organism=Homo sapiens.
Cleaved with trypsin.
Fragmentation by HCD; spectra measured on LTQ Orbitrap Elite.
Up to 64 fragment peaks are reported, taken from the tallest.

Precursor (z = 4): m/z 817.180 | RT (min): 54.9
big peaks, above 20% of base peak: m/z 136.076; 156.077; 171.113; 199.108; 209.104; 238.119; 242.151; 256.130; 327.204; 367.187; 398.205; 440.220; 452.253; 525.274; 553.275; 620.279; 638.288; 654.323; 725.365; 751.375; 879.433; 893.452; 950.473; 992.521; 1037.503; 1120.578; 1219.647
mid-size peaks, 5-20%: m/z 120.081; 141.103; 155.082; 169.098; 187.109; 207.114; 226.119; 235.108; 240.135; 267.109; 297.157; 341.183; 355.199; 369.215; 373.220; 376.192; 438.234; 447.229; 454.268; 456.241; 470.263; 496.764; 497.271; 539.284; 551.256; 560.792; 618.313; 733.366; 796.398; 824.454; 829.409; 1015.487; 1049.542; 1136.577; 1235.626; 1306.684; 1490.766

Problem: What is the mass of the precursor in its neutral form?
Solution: (m/z − 1.00728) × 4 = 3264.691 Da.

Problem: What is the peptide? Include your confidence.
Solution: {"AHSSPASLQLGAVSPGTLTPTGVVSGPAATPTAQH": 0.99}

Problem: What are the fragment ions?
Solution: {"553.275": "y(5)+", "879.433": "b(9)+", "893.452": "y(9)+", "1120.578": "b(12)+", "156.077": "y(1)+", "654.323": "y(6)+", "256.130": "int. SPA", "238.119": "int. SPA-H2O", "525.274": "b(11)++", "398.205": "int. PTAQ", "1037.503": "y(11)+", "950.473": "y(10)+", "620.279": "b(7)-H2O+", "242.151": "int. LQ", "638.288": "b(7)+", "209.104": "b(2)+", "1219.647": "b(13)+", "751.375": "b(8)+", "199.108": "int. TP", "725.365": "y(7)+", "367.187": "b(8)-H2O++", "992.521": "b(10)+", "440.220": "b(9)++", "171.113": "int. LG", "355.199": "int. AVSP", "470.263": "int. PGTLT", "169.098": "int. PA", "226.119": "int. GPA", "1490.766": "y(16)+", "447.229": "y(9)++", "497.271": "int. PASLQ", "1306.684": "b(14)+", "438.234": "int. PAATP", "496.764": "b(10)++", "155.082": "int. PG", "1049.542": "b(11)+", "1136.577": "y(12)+", "267.109": "y(2)-NH3+", "733.366": "b(8)-H2O+", "376.192": "b(8)++", "560.792": "b(12)++", "796.398": "y(8)+", "539.284": "int. PAATPT", "454.268": "int. PTGVV", "551.256": "b(6)+", "141.103": "int. PA-CO", "369.215": "int. PASL", "297.157": "int. GPAA", "341.183": "int. VSPG", "240.135": "int. PAA", "187.109": "int. VS"}

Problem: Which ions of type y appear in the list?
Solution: y1, y5, y6, y7, y8, y9, y10, y11, y12 and y16.

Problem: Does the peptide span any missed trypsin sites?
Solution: No missed cleavages.

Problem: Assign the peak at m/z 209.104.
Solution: At m/z 209.104: b(2)+, corresponding to the first 2 residues (AH), charge 1+.